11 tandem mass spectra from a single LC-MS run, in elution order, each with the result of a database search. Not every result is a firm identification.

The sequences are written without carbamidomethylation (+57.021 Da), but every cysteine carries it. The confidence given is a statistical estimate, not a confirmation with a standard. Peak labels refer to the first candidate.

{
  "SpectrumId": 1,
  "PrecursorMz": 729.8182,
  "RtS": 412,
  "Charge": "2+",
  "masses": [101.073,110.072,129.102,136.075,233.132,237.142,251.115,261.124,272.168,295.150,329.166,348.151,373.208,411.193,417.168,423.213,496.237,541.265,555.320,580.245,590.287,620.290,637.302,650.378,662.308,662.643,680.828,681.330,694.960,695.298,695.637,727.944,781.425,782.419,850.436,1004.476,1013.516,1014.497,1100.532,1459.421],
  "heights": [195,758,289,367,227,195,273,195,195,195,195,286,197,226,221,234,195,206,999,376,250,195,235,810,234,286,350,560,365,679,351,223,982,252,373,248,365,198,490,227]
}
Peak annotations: 555.320 y5 | 781.425 y7 +PE | 261.124 b2 +YP | 348.151 b3 +S | 850.436 y8-98 | 1013.516 y9-98 | 1100.532 y10-98 | 580.245 b5-98 | 233.132 a2 | 680.828 p-98^2+ | 136.075 immonium Y | 681.330 p-98^2+ isotope
Peptide: YPSYS(+79.97)PEPSPVR, 0.90
Elemental formula: C63H92N15O23P
Intensity explained: 41%
Precursor neutral mass: 1457.622 Da
Order not fixed by the main ion series: Y1-P2, Y4-S5, P6-E7, P8-R12

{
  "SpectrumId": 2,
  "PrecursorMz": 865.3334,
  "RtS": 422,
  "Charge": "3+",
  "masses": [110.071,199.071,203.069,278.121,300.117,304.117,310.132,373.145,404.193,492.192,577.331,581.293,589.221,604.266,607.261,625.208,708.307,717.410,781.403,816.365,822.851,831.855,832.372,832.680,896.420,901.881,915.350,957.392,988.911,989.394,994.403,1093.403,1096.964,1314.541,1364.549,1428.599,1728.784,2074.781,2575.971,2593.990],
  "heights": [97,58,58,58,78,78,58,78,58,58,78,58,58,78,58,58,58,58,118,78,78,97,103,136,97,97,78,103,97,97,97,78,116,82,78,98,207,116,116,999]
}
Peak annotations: 781.403 y7 | 896.420 y8 +D | 1314.541 y11 +EEC | 1428.599 y12 +N | 831.855 y14^2+ +PH | 915.350 y15^2+ +S(+79.97) | 994.403 y17^2+ +SA | 2074.781 y18 +S | 203.069 b2 +SD | 304.117 b3 +T | 404.193 y3-17 | 717.410 y7-64 | 822.851 y14-18^2+ | 901.881 y16-98^2+ | 988.911 y18-98^2+ | 1093.403 y19-18^2+ | 1096.964 y20-98^2+ | 589.221 b6-18 | 832.680 p-98^3+ | 2593.990 p | 110.071 immonium H
Peptide: SDTSESSAS(+79.97)PHNEECDGFGVVM(+15.99)R, 0.98
Elemental formula: C99H153N30O46PS2
Intensity explained: 64%
Precursor neutral mass: 2592.978 Da
Order not fixed by the main ion series: S1-D2, S4-E5, S7-A8, P10-H11, E13-C15, G17-R23

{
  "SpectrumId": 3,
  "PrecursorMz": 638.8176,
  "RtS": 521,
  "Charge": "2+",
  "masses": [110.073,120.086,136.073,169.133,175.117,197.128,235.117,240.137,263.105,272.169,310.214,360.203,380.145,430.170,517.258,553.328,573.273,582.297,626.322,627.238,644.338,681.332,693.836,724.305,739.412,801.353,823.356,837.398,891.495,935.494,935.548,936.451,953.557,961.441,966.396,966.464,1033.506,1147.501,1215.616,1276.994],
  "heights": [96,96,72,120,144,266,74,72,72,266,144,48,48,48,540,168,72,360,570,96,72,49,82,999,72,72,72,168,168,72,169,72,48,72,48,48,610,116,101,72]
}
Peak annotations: 175.117 y1 +R | 272.169 y2 +P | 627.238 y5 +STS(+79.97) | 724.305 y6 +P | 837.398 y7 +I | 936.451 y8 +V | 1033.506 y9 +P | 517.258 y9^2+ | 553.328 b6 | 626.322 y6-98 | 739.412 y7-98 | 935.548 y9-98 | 169.133 internal VP-28 | 197.128 internal VP | 310.214 internal PVI
Peptide: GSVPVIPSTS(+79.97)PR, 0.75; alternatively GSVPVIPS(+79.97)TSPR, 0.15; alternatively GSVPVIPST(+79.97)SPR, 0.05
Precursor neutral mass: 1275.621 Da

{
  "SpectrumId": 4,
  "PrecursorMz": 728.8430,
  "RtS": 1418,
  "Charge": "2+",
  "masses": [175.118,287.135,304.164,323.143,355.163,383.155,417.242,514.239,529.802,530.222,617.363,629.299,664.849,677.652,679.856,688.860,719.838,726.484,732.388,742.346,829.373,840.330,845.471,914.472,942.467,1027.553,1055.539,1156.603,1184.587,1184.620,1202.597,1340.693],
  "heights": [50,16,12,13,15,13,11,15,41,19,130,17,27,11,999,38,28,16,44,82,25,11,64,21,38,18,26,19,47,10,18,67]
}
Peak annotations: 175.118 y1 +R | 304.164 y2 +E | 417.242 y3 +I | 617.363 y5 +SL | 732.388 y6 +D | 845.471 y7 +L | 529.802 y9^2+ +GR | 840.330 b8 | 287.135 y2-17 | 1184.620 y11-98 | 514.239 b6-98 | 742.346 b8-98 | 829.373 b9-98 | 942.467 b10-98 | 1055.539 b11-98 | 1184.587 b12-98 | 679.856 p-98^2+ | 719.838 p-18^2+
Peptide: SSGS(+79.97)GRLDSLIER, 0.55; alternatively S(+79.97)SGSGRLDSLIER, 0.25; alternatively SS(+79.97)GSGRLDSLIER, 0.20
Precursor neutral mass: 1455.671 Da

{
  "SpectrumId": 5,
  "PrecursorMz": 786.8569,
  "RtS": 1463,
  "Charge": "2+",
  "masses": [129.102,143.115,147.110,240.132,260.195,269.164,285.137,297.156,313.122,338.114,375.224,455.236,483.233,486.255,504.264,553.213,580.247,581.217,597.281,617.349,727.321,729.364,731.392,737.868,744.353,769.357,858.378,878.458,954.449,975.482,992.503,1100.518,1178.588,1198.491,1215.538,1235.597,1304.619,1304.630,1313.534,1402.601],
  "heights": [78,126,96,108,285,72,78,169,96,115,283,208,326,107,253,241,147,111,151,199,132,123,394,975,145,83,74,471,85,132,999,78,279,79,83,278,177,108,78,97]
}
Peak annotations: 147.110 y1 +K | 260.195 y2 +L | 375.224 y3 +D | 504.264 y4 +E | 617.349 y5 +L | 731.392 y6 +N | 878.458 y7 +F | 992.503 y8 +N | 1178.588 y9 +W | 1235.597 y10 +G | 1402.601 y11 +S(+79.97) | 338.114 b3 +GIS(+79.97) | 581.217 b5 +GW | 1198.491 b10 | 1313.534 b11 +D | 129.102 y1-18 | 486.255 y4-18 | 975.482 y8-17 | 1304.630 y11-98 | 240.132 b3-98 | 297.156 b4-98 | 483.233 b5-98 | 597.281 b6-98 | 744.353 b7-98 | 858.378 b8-98 | 1100.518 b10-98 | 1215.538 b11-98 | 143.115 a2 | 553.213 a5 | 737.868 p-98^2+
Peptide: GIS(+79.97)GWNFNLEDLK, 0.99
Elemental formula: C68H102N17O24P
Intensity explained: 85%
Precursor neutral mass: 1571.699 Da
Order not fixed by the main ion series: G1-I2

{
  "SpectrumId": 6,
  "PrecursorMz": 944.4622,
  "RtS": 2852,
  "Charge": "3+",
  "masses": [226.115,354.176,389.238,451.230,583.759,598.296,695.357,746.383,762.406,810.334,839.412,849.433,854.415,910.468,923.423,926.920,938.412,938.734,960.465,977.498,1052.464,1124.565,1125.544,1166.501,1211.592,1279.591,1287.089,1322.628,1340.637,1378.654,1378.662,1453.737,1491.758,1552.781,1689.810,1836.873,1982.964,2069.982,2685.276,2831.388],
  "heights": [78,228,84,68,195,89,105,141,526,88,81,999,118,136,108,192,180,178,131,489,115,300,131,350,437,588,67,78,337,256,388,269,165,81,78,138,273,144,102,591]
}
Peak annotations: 389.238 y3 +EIK | 762.406 y6 +PFE | 849.433 y7 +S | 977.498 y8 +Q | 1124.565 y9 +F | 1211.592 y10 +S | 1340.637 y11 +E | 1453.737 y12 +I | 1552.781 y13 +V | 839.412 y21^3+ | 810.334 b7 | 923.423 b8 +I | 1052.464 b9 +E | 1166.501 b10 +N | 583.759 b10^2+ | 1279.591 b11 +I | 1378.662 b12 +V | 1491.758 b13 +I | 746.383 b13^2+ | 854.415 b15^2+ +ES | 1982.964 b17 +FQ | 2069.982 b18 +S | 2685.276 b23 | 960.465 y8-17 | 1322.628 y11-18 | 1689.810 b15-18 | 1836.873 b16-18 | 2831.388 p
Peptide: DLSNHDQIENIVIESFQSPFEEIK, 0.99
Elemental formula: C125H191N31O44
Intensity explained: 81%
Precursor neutral mass: 2830.365 Da
Order not fixed by the main ion series: D1-S3, N4-Q7, P19-E21, E22-I23

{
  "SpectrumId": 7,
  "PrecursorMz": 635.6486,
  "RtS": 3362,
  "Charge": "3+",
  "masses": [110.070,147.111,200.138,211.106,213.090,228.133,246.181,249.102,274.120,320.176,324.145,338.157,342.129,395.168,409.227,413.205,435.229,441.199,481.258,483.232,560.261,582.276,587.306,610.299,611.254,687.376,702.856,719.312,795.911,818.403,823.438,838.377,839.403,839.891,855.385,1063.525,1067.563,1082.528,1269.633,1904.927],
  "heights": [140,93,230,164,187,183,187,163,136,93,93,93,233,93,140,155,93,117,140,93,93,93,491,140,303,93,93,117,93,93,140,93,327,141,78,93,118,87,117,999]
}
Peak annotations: 147.111 y1 +K | 246.181 y2 +V | 587.306 y5 +PDE | 823.438 y7 +HV | 1067.563 y9 +PF | 702.856 y12^2+ +AHE | 839.403 y14^2+ +SW | 228.133 b2 +NL | 838.377 b7 | 211.106 b2-17 | 483.232 b4-18 | 200.138 a2 | 1904.927 p | 342.129 internal PDE | 441.199 internal VPDE | 481.258 internal PFHV | 110.070 immonium H
Peptide: NLSWAHEPFHVPDEVK, 0.90
Elemental formula: C88H125N23O25
Intensity explained: 58%
Precursor neutral mass: 1903.924 Da
Order not fixed by the main ion series: N1-L2, S3-W4, A5-E7, P8-F9, H10-V11, P12-E14

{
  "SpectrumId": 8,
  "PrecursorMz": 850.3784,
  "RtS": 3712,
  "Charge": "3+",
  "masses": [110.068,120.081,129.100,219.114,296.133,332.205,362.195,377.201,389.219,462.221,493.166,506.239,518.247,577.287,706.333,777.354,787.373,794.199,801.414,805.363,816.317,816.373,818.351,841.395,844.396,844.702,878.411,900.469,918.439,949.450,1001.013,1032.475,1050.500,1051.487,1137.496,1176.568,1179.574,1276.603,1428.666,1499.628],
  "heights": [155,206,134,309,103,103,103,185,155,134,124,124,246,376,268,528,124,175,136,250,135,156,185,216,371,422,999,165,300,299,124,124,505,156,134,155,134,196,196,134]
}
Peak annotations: 377.201 y3 +TEK | 506.239 y4 +E | 577.287 y5 +A | 706.333 y6 +E | 777.354 y7 +A | 878.411 y8 +T | 949.450 y9 +A | 1050.500 y10 +T | 1276.603 y12 +PE | 219.114 b2 +AF | 389.219 b4 +LG | 805.363 b8 | 918.439 b9 +I | 1499.628 b14 | 1032.475 y10-18 | 787.373 b8-18 | 844.702 p-17^3+ | 120.081 immonium F
Peptide: AFLGEEGTISTS(+79.97)PETATAEAETEK, 0.70; alternatively AFLGEEGTIS(+79.97)TSPETATAEAETEK, 0.15; alternatively AFLGEEGTIST(+79.97)SPETATAEAETEK, 0.10
Precursor neutral mass: 2548.113 Da

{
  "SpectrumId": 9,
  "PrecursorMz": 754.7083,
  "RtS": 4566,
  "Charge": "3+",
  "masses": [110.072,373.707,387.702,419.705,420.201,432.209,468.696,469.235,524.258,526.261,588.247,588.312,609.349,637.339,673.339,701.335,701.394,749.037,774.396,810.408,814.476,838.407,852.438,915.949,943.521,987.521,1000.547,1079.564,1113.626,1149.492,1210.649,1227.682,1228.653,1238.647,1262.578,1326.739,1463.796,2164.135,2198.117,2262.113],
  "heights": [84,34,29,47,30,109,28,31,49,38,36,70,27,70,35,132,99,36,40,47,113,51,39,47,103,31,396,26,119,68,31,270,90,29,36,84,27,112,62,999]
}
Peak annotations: 432.209 y5 | 588.312 y6 +R | 701.394 y7 +L | 814.476 y8 +I | 943.521 y9 +E | 1000.547 y10 +G | 1113.626 y11 +L | 1227.682 y12 +N | 1326.739 y13 +V | 1463.796 y14 +H | 468.696 b7^2+ | 1149.492 b9 +VN | 1262.578 b10 +L | 915.949 b15^2+ | 1210.649 y12-17 | 588.247 b5-98 | 701.335 b6-98 | 838.407 b7-98 | 419.705 b7-98^2+ | 469.235 b8-98^2+ | 526.261 b9-98^2+ | 749.037 p-17^3+ | 2262.113 p | 110.072 immonium H
Peptide: TM(+15.99)RNS(+79.97)LHVNLGEILRPGGTT, 0.65; alternatively T(+79.97)M(+15.99)RNSLHVNLGEILRPGGTT, 0.35
Precursor neutral mass: 2261.103 Da

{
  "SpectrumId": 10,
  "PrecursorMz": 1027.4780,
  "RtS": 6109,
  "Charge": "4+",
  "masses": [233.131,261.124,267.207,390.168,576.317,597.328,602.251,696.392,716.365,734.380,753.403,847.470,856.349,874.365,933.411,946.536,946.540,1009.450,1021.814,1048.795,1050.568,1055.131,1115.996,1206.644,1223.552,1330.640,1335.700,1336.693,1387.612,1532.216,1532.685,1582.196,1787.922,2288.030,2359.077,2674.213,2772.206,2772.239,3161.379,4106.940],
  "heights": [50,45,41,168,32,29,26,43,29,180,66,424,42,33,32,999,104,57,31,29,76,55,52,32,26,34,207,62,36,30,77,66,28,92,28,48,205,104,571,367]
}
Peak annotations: 753.403 y6 | 1050.568 y9 +PSI | 1330.640 y11 +LS(+79.97) | 1532.685 y13 +SD | 1115.996 y20^2+ | 2288.030 y21 +G | 2359.077 y22 +A | 1223.552 y23^2+ +S | 2772.206 y26 +PDN | 3161.379 y29 +PYE | 576.317 b5 | 734.380 b7 +SA | 847.470 b8 +I | 946.536 b9 +V | 1206.644 b11 +PY | 1335.700 b12 +E | 2674.213 y26-98 | 1532.216 y29-98^2+ | 716.365 b7-18 | 261.124 internal PY | 390.168 internal PYE | 597.328 internal PIDSAI | 602.251 internal PYEPD | 1336.693 b12 isotope
Peptide: HLPIDSAIVPYEPDNSAGPSVDQDGSDLS(+79.97)PSIQEALHR, 0.80
Precursor neutral mass: 4105.883 Da

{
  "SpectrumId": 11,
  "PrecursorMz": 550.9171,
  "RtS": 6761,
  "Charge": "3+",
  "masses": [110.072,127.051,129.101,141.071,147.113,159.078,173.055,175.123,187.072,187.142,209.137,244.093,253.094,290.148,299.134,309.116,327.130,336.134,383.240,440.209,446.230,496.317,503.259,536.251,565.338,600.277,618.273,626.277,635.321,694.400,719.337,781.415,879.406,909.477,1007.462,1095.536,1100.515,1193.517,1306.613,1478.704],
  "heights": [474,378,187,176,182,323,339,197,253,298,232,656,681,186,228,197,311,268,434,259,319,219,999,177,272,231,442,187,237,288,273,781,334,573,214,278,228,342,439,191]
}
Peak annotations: 147.113 y1 +K | 383.240 y3 +HV | 496.317 y4 +L | 879.406 y7 +SES(+79.97) | 440.209 y7^2+ | 1007.462 y9 +GA | 1193.517 y11 +GE | 1306.613 y12 +L | 1478.704 y14 +AT | 173.055 b2 +GD | 244.093 b3 +A | 129.101 y1-18 | 565.338 y5-98 | 694.400 y6-98 | 781.415 y7-98 | 909.477 y9-98 | 1095.536 y11-98 | 327.130 b4-18 | 626.277 b7-18 | 159.078 internal AS | 187.072 internal DA | 110.072 immonium H
Peptide: GDATLGEGASES(+79.97)LHVK, 0.85; alternatively GDATLGEGAS(+79.97)ESLHVK, 0.15
Elemental formula: C65H108N19O29P
Intensity explained: 57%
Precursor neutral mass: 1649.729 Da
Order not fixed by the main ion series: G1-D2, G6-E7, G8-A9, S10-S12, H14-V15

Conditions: Sample details: organism: Hordeum vulgare; strain: Golden Promise; material: embryo; extract: phosphopeptide enrichment (HAMMOC, titania). The proteins underwent trypsin digestion. Instrument used: TripleTOF 5600.